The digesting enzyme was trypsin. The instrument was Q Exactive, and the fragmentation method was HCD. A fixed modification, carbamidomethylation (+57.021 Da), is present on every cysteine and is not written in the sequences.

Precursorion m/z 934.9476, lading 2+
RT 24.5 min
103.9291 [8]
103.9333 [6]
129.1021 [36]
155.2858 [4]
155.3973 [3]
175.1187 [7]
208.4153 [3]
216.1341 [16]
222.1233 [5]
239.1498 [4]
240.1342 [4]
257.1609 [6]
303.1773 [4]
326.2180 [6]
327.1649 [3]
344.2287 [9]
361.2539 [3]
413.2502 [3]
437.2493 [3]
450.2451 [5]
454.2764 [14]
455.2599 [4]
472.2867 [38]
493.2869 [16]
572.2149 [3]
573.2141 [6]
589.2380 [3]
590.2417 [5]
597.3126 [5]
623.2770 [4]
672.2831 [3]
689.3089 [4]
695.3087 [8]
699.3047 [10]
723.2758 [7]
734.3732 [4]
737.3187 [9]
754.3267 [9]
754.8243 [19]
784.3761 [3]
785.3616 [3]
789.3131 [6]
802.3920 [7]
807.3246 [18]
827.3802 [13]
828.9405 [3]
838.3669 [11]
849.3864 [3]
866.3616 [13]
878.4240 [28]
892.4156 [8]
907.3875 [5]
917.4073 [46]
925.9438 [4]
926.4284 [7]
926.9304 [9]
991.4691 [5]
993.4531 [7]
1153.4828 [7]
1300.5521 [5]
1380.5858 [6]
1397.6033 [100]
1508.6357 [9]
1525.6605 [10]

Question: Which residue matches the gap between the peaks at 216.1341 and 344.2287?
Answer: Gap: 128.0946 | Match: lysine (K) | Residue mass: 128.0950

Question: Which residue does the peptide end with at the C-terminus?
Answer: It is arginine (R).

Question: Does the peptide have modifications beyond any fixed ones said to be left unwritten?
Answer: No modifications to list.

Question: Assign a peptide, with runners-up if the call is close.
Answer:
1) SKKQPFCDGSHFFQR	secure, 99%

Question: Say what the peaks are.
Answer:
175.1187,y(1)
216.1341,b(2)
257.1609,KQ internal
303.1773,y(2)
326.2180,b(3)-H2O
344.2287,b(3)
450.2451,y(3)
454.2764,b(4)-H2O
455.2599,b(4)-NH3
472.2867,b(4)
597.3126,y(4)
699.3047,y(11)++
734.3732,y(5)
754.3267,y(12)-H2O++
754.8243,y(12)-NH3++
827.3802,y(13)++
878.4240,y(7)
925.9438,parent-H2O++
926.4284,parent-NH3++
926.9304,parent-NH3++ isotope
991.4691,b(8)
993.4531,y(8)
1153.4828,y(9)
1300.5521,y(10)
1380.5858,y(11)-NH3
1397.6033,y(11)
1508.6357,y(12)-NH3
1525.6605,y(12)

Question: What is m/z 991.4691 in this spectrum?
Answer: The ion observed at m/z 991.4691 is b(8). It represents the first 8 residues (SKKQPFCD), charge 1+.

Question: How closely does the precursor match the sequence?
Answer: m/z calculated: 934.9467. Resulting error: +1.0 ppm.

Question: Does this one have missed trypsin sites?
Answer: Cleavage was missed after K2 and K3, for a total of 2.